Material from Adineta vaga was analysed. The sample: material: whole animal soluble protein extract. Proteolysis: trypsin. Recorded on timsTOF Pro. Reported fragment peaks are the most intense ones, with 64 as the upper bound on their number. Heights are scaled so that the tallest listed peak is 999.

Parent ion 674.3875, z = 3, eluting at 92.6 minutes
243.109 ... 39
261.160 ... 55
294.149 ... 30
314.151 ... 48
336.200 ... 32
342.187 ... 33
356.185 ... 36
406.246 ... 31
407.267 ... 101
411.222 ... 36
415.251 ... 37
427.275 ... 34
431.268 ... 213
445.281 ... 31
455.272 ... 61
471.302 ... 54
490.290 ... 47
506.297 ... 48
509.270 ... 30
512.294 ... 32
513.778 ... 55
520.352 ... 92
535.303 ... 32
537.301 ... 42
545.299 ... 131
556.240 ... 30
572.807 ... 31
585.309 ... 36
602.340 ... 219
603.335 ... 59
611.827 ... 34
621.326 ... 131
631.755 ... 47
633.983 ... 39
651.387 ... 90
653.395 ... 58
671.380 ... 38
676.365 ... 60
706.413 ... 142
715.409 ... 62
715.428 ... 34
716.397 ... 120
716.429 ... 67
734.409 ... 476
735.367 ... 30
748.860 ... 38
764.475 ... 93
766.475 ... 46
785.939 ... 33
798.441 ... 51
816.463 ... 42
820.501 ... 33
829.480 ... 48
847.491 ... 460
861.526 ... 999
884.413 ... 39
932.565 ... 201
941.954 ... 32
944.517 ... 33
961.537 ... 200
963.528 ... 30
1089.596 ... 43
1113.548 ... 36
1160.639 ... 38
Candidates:
  KYLESLINQAPLMLFIK 99%
PTMs: none; Mass error: -1.2 ppm; Explained intensity: 71%; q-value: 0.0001; Neutral mass: 2020.141 Da
Matched peaks:
243.109,NQ internal
261.160,LF internal
342.187,PLM internal
407.267,y3
431.268,y7++
455.272,PLML internal
520.352,y4
545.299,b9++
602.340,PLMLF internal
621.326,b5
651.387,y5
706.413,a6
716.397,b6-H2O
734.409,b6
764.475,y6
829.480,b7-H2O
847.491,b7
861.526,y7
932.565,y8
944.517,b8-NH3
961.537,b8
1089.596,b9
1160.639,b10